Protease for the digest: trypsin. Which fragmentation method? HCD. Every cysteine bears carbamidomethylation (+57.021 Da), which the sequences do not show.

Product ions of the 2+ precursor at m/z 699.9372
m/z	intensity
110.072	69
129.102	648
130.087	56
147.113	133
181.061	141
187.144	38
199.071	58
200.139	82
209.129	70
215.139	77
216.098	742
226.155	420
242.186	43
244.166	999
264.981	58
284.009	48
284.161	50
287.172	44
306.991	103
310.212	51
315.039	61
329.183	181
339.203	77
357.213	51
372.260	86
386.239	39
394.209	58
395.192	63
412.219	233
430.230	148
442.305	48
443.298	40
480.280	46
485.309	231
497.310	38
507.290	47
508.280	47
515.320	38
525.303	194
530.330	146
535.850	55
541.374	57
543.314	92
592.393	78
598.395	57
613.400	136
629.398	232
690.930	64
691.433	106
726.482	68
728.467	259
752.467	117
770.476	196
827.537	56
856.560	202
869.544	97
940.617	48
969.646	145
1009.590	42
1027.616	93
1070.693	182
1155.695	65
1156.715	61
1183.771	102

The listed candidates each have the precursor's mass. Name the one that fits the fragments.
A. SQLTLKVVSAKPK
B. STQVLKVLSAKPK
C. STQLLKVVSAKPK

Select A (SQLTLKVVSAKPK). Matched ions (b and y): 20 for A, 8 for B and 15 for C.

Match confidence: 0.99
Peak annotations: 244.166 = y2, 216.098 = b2, 129.102 = y1-H2O, 226.155 = y2-H2O, 728.467 = y7, 412.219 = b4-H2O, 629.398 = y6, 856.560 = y8, 770.476 = b7, 525.303 = b5-H2O, 1070.693 = y10, 329.183 = b3, 430.230 = b4, 530.330 = y5, 969.646 = y9, 147.113 = y1, 752.467 = b7-H2O, 691.433 = precursor-H2O^2 13C, 1183.771 = y11, 869.544 = b8, 1027.616 = b10, 543.314 = b5, 372.260 = y3, 200.139 = int(AK), 592.393 = y11^2, 215.139 = int(LT), 690.930 = precursor-H2O^2, 199.071 = b2-NH3, 130.087 = y1-NH3, 535.850 = y10^2, 357.213 = int(VVSA), 442.305 = int(TLKV), 287.172 = int(SAK), 242.186 = int(LK), 443.298 = y4, 386.239 = int(VSAK), 515.320 = a5, 187.144 = int(LT-CO)